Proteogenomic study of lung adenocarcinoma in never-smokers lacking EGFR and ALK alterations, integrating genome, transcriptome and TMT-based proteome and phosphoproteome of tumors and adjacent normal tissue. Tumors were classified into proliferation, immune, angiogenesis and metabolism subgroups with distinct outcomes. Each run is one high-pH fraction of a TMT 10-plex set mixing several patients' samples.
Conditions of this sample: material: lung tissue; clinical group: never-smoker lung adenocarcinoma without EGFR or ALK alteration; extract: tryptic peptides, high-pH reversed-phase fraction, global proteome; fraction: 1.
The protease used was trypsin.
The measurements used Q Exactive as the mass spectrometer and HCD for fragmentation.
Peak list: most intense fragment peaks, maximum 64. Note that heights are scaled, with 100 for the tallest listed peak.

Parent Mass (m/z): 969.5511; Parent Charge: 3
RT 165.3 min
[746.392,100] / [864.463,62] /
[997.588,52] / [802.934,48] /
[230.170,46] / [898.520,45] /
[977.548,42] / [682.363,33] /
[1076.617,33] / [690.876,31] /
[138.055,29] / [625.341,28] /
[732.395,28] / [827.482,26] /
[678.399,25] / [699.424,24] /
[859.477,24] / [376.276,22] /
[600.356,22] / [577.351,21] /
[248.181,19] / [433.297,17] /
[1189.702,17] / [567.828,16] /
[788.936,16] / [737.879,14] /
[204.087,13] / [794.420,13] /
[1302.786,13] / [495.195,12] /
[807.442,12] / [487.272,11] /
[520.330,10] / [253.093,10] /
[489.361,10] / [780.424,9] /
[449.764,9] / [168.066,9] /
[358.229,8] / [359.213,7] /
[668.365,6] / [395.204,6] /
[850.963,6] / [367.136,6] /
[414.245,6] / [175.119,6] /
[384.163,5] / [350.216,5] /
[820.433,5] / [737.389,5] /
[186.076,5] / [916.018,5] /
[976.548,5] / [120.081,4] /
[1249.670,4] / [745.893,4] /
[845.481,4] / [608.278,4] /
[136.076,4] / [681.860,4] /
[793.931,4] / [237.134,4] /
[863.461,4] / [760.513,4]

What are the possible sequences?
#1 [+229.1629]-EQLVQAVHDNQILIVIGETGSGK[+229.1629], very strong

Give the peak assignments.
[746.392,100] [b11(2+)] / [864.463,62] [y7] /
[997.588,52] [b7] / [802.934,48] [b12(2+)] /
[230.170,46] [tag ion] / [898.520,45] [b6] /
[977.548,42] [y8] / [682.363,33] [b10(2+)] /
[1076.617,33] [y9] / [690.876,31] [unknown] /
[138.055,29] [unknown] / [625.341,28] [b9(2+)] /
[732.395,28] [unknown] / [827.482,26] [b5] /
[678.399,25] [y5] / [699.424,24] [b4] /
[859.477,24] [b13(2+)] / [376.276,22] [y1] /
[600.356,22] [b3] / [577.351,21] [y4] /
[248.181,19] [unknown] / [433.297,17] [y2] /
[1189.702,17] [y10] / [567.828,16] [b8(2+)] /
[788.936,16] [unknown] / [737.879,14] [b11-NH3(2+)] /
[204.087,13] [unknown] / [794.420,13] [b12-NH3(2+)] /
[1302.786,13] [y11] / [495.195,12] [HDNQ internal] /
[807.442,12] [y6] / [487.272,11] [b2] /
[520.330,10] [y3] / [253.093,10] [HD internal] /
[489.361,10] [unknown] / [780.424,9] [unknown] /
[449.764,9] [unknown] / [168.066,9] [unknown] /
[358.229,8] [unknown] / [359.213,7] [b1] /
[668.365,6] [unknown] / [395.204,6] [unknown] /
[850.963,6] [b13-NH3(2+)] / [367.136,6] [HDN internal] /
[414.245,6] [unknown] / [175.119,6] [unknown] /
[384.163,5] [unknown] / [350.216,5] [unknown] /
[820.433,5] [unknown] / [737.389,5] [b11-H2O(2+)] /
[186.076,5] [unknown] / [916.018,5] [b14(2+)] /
[976.548,5] [unknown] / [120.081,4] [unknown] /
[1249.670,4] [b9] / [745.893,4] [unknown] /
[845.481,4] [unknown] / [608.278,4] [unknown] /
[136.076,4] [unknown] / [681.860,4] [unknown] /
[793.931,4] [b12-H2O(2+)] / [237.134,4] [VH internal] /
[863.461,4] [unknown] / [760.513,4] [unknown]

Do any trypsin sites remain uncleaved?
None were missed.

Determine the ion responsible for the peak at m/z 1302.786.
m/z 1302.786 is y11: the last 11 residues (LIVIGETGSGK), charge 1+.

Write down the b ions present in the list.
b1, b2, b3, b4, b5, b6, b7, b8, b9, b10, b11, b12, b13 and b14.